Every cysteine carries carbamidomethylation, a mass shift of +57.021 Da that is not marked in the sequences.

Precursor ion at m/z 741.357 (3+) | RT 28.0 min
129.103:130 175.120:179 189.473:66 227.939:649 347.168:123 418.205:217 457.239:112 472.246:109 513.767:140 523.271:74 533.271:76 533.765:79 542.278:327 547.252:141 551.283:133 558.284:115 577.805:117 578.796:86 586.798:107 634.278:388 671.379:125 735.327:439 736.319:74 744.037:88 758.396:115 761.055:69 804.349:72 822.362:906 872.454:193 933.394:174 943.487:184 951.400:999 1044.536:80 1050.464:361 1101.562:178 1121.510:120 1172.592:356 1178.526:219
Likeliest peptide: KAEGATLSNATGAVESTSQ(deam)AGDR (confident, 99%)
Modifications: deamidation on Q19
Elemental formula: C88H148N28O39
Share of listed intensity explained: 81%
Bond coverage: 17 of 22
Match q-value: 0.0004
Organism: Mus musculus
Observed mass: 2221.049 Da
Order not shown by the fragments: K1-A5, G21-D22
Peak labels:
ion	m/z
y1	175.120
y3	347.168
y4	418.205
b5	457.239
b10²⁺	472.246
b11-H2O²⁺	513.767
b12-H2O²⁺	542.278
y5	547.252
b12²⁺	551.283
b6	558.284
b13²⁺	586.798
y6	634.278
b7	671.379
y7	735.327
b8	758.396
y8-H2O	804.349
y8	822.362
b9	872.454
y9-H2O	933.394
b10	943.487
y9	951.400
b11	1044.536
y10	1050.464
b12	1101.562
y11	1121.510
b13	1172.592
y12	1178.526

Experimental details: Organisms in this study: Mus musculus and Heterocephalus glaber. Conditions of this sample: extract: in-gel tryptic digest. The proteins were cleaved with trypsin. MS instrument: Orbitrap Exploris 480 | fragmentation: HCD.